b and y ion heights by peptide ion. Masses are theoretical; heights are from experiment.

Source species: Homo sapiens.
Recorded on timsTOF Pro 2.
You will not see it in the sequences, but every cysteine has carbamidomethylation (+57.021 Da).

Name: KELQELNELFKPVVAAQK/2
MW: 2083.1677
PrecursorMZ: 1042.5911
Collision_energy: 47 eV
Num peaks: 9
417.246 68 y4
516.314 79 y5
615.382 77 y6
840.530 78 y8
984.500 66 b8
1097.584 39 b9
1244.652 53 b10
1343.768 14 y12
1372.747 100 b11

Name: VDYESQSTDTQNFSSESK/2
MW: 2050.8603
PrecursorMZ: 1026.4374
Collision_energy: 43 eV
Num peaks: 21
363.187 100 y3
450.219 70 y4
507.209 93 b4
537.251 84 y5
594.241 82 b5
684.320 59 y6
722.299 86 b6
798.363 70 y7
809.331 79 b7
910.379 87 b8
926.421 77 y8
1025.406 70 b9
1027.469 63 y9
1126.453 62 b10
1142.496 73 y10
1243.544 47 y11
1330.576 84 y12
1458.634 35 y13
1515.623 68 b13
1545.666 52 y14
1674.709 38 y15

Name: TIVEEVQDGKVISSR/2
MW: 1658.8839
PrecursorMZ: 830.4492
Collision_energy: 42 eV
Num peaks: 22
215.139 42 b2
314.207 30 b3
349.183 23 y3
443.250 67 b4
462.267 60 y4
561.336 34 y5
572.293 52 b5
671.361 36 b6
689.430 40 y6
746.452 100 y7
799.420 32 b7
861.479 64 y8
914.447 58 b8
971.468 54 b9
989.537 39 y9
1088.606 40 y10
1198.631 25 b11
1217.648 39 y11
1311.715 49 b12
1346.691 35 y12
1398.747 6 b13
1445.759 40 y13

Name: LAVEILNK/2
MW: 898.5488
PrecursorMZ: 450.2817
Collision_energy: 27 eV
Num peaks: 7
261.156 22 y2
374.240 25 y3
413.239 23 b4
487.324 45 y4
616.366 47 y5
715.435 100 y6
786.472 30 y7

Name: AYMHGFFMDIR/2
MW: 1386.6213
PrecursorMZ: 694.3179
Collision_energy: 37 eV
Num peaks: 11
288.203 40 y2
403.230 57 y3
503.207 100 b4
534.270 56 y4
681.339 38 y5
828.407 57 y6
854.365 44 b7
885.429 58 y7
1022.488 80 y8
1100.433 38 b9
1153.528 60 y9

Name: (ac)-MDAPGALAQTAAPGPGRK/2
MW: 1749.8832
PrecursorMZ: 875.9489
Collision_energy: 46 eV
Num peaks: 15
289.085 86 b2
360.122 74 b3
514.197 51 b5
585.234 75 b6
611.362 100 y6
682.399 48 y7
753.437 75 y8
769.355 54 b8
854.484 31 y9
982.543 77 y10
998.461 13 b10
1053.580 63 y11
1166.664 52 y12
1294.723 39 y14
1391.775 20 y15

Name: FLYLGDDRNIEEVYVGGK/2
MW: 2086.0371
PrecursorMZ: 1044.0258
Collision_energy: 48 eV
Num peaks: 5
261.156 62 y3
523.287 66 y5
622.356 36 y6
709.356 100 b6
1550.745 51 y14

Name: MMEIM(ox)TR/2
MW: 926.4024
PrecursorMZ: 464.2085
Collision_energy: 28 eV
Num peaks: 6
263.088 62 b2
392.131 80 b3
423.202 54 y3
536.286 34 y4
665.329 100 y5
796.369 57 y6

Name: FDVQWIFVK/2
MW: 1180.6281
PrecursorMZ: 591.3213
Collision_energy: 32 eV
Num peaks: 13
246.181 96 y2
263.103 54 b2
362.171 58 b3
393.250 50 y3
490.230 26 b4
506.334 53 y4
676.309 44 b5
692.413 34 y5
789.393 63 b6
820.472 100 y6
919.540 72 y7
1034.567 74 y8
1035.530 42 b8

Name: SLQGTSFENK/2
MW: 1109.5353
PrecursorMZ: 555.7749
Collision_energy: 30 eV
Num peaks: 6
261.156 100 y2
390.198 80 y3
537.267 47 y4
624.299 67 y5
782.368 27 y7
910.427 57 y8